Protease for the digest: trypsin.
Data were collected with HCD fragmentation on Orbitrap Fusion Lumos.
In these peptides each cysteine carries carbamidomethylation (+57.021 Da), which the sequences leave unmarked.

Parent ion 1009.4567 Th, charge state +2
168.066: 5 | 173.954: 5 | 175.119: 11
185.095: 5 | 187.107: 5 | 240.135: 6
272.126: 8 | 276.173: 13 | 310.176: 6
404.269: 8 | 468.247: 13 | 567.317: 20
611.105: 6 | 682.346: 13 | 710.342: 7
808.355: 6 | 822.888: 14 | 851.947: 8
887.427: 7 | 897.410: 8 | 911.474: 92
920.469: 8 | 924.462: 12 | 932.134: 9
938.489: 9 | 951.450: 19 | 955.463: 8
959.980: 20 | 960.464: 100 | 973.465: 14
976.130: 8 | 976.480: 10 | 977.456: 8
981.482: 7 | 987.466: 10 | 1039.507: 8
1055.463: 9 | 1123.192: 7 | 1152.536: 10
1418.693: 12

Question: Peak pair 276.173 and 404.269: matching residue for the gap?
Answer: Delta = 128.096; match: lysine (K) (residue mass 128.095).

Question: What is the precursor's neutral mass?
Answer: By the relation M = (m/z − 1.00728) × 2, M is 2016.899 Da.

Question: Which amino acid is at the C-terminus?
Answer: Lysine, symbol K.

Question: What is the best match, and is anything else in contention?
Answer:
1. FKKS[Phospho]QS[Phospho]IDEIDVGTYK, probability 0.99

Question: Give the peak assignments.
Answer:
960.464	p-H3PO4²⁺
567.317	y5
822.888	y14-H3PO4²⁺
682.346	y6
276.173	b2
468.247	y4
924.462	y8
404.269	b3
272.126	internal DVG
1039.507	y9
887.427	b15-H3PO4²⁺
310.176	y2